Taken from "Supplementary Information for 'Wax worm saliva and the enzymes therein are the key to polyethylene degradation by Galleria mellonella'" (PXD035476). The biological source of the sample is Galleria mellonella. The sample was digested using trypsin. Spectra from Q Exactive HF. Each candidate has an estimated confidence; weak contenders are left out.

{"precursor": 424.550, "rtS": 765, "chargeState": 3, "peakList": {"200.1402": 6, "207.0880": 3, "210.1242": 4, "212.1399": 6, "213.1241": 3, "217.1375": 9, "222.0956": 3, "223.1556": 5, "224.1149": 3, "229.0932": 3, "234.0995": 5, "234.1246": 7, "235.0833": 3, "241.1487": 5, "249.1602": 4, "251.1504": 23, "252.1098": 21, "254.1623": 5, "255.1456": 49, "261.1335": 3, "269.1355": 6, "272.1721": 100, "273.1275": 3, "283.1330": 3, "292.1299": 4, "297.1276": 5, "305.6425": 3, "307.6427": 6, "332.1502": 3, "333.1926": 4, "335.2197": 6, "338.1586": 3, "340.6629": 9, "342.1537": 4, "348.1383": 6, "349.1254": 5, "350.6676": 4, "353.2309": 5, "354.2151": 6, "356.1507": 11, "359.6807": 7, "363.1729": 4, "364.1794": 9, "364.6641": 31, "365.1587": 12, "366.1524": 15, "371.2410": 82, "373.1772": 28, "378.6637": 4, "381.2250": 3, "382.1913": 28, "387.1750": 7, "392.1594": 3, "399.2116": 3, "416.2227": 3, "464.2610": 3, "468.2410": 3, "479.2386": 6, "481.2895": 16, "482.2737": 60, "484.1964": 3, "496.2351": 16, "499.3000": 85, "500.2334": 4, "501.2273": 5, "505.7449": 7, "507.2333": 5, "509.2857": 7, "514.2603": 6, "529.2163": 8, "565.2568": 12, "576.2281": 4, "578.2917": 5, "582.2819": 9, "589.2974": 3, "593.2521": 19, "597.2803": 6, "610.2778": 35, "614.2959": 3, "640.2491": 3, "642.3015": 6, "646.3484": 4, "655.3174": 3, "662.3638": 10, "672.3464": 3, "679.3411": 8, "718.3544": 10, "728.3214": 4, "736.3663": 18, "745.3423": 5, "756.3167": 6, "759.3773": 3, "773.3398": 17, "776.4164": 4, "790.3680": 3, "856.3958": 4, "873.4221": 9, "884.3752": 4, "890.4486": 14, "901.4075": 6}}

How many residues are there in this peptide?
Number of residues: 10.

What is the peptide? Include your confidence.
1. MLHNNYQVPR (confidence 0.99)

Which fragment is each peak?
- y2, 272.17
- y3, 371.24
- y4, 499.30
- y5, 662.36
- y7, 890.45
- y8++, 514.26
- b3, 382.19
- b4, 496.24
- b5, 610.28
- b5++, 305.64
- b6, 773.34
- b6++, 387.18
- b7, 901.41
- y2-H2O, 254.16
- y2-NH3, 255.15
- y3-H2O, 353.23
- y3-NH3, 354.22
- y4-H2O, 481.29
- y4-NH3, 482.27
- y6-NH3, 759.38
- y7-NH3, 873.42
- y8-NH3++, 505.74
- b3-H2O, 364.18
- b5-NH3, 593.25
- b5-NH3++, 297.13
- b6-NH3, 756.32
- b6-NH3++, 378.66
- b7-NH3, 884.38
- a2, 217.14
- a4, 468.24
- a5, 582.28
- a6, 745.34
- int. LH-CO, 223.16
- int. HN-CO, 224.11
- int. NN, 229.09
- int. LH, 251.15
- int. HN, 252.11
- int. YQ, 292.13
- int. HNN, 366.15
- int. NNY, 392.16
- int. LHNN, 479.24
- int. HNNY, 529.22

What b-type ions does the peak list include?
b3, b4, b5, b6 and b7.

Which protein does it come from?
Acidic juvenile hormone-suppressible protein 1 (LOC113516266, A0ABM3N002), residues 83 to 92; it is shared, with other genes numbering 1.